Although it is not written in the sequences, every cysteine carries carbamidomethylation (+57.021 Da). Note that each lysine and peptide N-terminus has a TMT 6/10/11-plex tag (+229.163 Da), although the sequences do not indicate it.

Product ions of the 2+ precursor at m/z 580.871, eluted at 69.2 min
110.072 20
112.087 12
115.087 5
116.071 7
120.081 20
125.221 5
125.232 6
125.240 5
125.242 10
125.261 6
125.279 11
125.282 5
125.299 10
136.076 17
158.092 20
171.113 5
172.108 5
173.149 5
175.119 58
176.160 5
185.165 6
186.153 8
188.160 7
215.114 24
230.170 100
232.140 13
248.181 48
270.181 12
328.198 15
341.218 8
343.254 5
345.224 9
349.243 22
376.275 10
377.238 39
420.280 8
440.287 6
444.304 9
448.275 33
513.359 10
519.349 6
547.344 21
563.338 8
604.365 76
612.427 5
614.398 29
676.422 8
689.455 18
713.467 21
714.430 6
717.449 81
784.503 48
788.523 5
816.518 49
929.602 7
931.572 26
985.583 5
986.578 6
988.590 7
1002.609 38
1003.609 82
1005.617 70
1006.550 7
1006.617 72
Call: FAVGIVIGR, 99%
PTMs: only the fixed ones
Matched intensity: 57%
Backbone bonds with an ion: 8 of 8
Measured neutral mass: 1159.727 Da
Order not shown by the fragments: none
Identified fragments:
230.170  intact tag
717.449  b5+
604.365  b4+
175.119  y1+
816.518  b6+
784.503  y8+
377.238  b1+
448.275  b2+
614.398  y6+
215.114  y2-NH3+
349.243  a1+
547.344  b3+
713.467  y7+
158.092  y1-NH3+
120.081  immonium F
689.455  a5+
328.198  y3-NH3+
232.140  y2+
270.181  int VGI
112.087  immonium R-NH3
345.224  y3+
420.280  a2+
341.218  int AVGI
929.602  b7+
519.349  a3+
788.523  a6+
171.113  int AV

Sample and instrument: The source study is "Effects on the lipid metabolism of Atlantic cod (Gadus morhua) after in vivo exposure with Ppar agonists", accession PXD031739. Origin (species): Gadus morhua. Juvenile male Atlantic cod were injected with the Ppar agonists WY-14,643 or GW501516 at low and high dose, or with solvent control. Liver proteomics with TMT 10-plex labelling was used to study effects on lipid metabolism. Sample details: material: liver. Digestion: trypsin. Which instrument and fragmentation? Q Exactive and HCD.